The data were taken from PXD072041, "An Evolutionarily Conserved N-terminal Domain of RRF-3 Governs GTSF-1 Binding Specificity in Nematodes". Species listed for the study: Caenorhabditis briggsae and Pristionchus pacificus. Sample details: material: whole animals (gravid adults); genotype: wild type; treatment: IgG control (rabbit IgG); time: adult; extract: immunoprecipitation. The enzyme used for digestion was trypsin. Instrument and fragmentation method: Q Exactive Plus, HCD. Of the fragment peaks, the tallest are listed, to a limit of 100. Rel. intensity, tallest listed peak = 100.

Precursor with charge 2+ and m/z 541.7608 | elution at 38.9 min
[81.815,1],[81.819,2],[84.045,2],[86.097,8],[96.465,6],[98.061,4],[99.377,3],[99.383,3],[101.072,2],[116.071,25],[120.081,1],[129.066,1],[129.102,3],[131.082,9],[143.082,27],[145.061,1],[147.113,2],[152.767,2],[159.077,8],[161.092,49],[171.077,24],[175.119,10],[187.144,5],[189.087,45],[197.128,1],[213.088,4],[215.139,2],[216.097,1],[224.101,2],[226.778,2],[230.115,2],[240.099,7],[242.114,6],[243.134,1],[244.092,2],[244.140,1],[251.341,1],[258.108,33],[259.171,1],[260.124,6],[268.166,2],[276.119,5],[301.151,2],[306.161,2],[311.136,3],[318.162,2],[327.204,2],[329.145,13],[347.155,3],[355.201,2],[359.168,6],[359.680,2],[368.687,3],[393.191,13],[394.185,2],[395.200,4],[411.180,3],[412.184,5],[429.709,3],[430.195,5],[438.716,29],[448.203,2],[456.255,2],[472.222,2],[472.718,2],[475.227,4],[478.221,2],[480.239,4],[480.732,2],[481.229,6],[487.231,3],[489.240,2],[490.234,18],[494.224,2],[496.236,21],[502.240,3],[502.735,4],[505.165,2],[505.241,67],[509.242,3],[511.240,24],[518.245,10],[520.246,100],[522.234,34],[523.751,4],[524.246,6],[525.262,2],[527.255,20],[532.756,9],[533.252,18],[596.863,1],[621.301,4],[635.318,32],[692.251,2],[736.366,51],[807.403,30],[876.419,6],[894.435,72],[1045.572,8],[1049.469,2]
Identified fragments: 175.119: y1; 306.161: y2; 393.191: y3; 522.234: y4; 635.318: y5; 318.162: y5^2+; 736.366: y6; 368.687: y6^2+; 807.403: y7; 894.435: y8; 189.087: b2; 276.119: b3; 347.155: b4; 448.203: b5; 359.680: y6-H2O^2+; 395.200: y7-H2O^2+; 876.419: y8-H2O; 438.716: y8-H2O^2+; 489.240: y9-H2O^2+; 171.077: b2-H2O; 258.108: b3-H2O; 329.145: b4-H2O; 430.195: b5-H2O; 161.092: a2; 532.756: precursor-H2O^2+; 533.252: precursor-NH3^2+; 131.082: internal SA-CO; 159.077: internal SA; 187.144: internal TI-CO; 197.128: internal TI-H2O; 215.139: internal TI; 242.114: internal TSA-H2O; 243.134: internal IE; 260.124: internal TSA; 84.045: immonium E-H2O; 86.097: immonium L/I
Proposed peptides: {"STSATIESMR": "99%"}
Elemental formula: C42H75N13O18S
Bonds covered: 8 of 9
From protein: Lam-3 (WBGene00109058, A0A2A6BM23)
Protein positions: 2194-2203
Organism: Pristionchus pacificus
Observed mass: 1081.507 Da
Stretches of unproven order: S1-T2